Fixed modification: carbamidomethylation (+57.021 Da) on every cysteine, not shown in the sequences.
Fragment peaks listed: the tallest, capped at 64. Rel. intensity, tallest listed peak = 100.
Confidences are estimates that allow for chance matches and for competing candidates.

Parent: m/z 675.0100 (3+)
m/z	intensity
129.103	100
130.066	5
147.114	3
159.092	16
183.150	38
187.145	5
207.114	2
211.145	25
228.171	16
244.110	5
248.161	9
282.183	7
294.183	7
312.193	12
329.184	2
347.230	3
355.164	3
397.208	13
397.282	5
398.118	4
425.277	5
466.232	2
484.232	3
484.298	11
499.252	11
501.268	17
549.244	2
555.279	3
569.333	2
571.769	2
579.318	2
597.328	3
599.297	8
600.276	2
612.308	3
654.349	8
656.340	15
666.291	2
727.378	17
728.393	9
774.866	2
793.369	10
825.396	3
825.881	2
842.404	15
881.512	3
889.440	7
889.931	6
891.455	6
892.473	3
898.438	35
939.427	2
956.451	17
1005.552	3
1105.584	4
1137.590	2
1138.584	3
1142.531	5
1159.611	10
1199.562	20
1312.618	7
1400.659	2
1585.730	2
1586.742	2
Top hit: VKPIADSLGWNDAGDHVTK (90%)
Modified residues: none; Molecular formula: C89H139N25O29; Calculated mass: 2022.0171 Da; Explained intensity: 65%; Bonds covered: 12 of 18; Protein: Glutamyl aminopeptidase (ENPEP, Q07075); Protein positions: 724-742; Precursor neutral mass: 2022.008 Da
Matched peaks:
129.103 y(1)-H2O
147.114 y(1)
159.092 Imm-W
211.145 b(2)-NH3
228.171 b(2)
244.110 int. GW
248.161 y(2)
282.183 int. PIA
347.230 y(3)
397.208 int. PIAD
571.769 y(10)++
597.328 int. PIADSL
599.297 y(17)+++
600.276 y(11)++
656.340 y(6)
727.378 y(7)
793.369 y(15)++
842.404 y(8)
881.512 b(9)
889.440 y(17)-H2O++
889.931 y(17)-NH3++
898.438 y(17)++
939.427 y(9)-NH3
956.451 y(9)
1142.531 y(10)
1199.562 y(11)
1312.618 y(12)
1585.730 y(15)
1586.742 y(15) M+1

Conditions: Origin (species): Homo sapiens. Peptides were fragmented with HCD.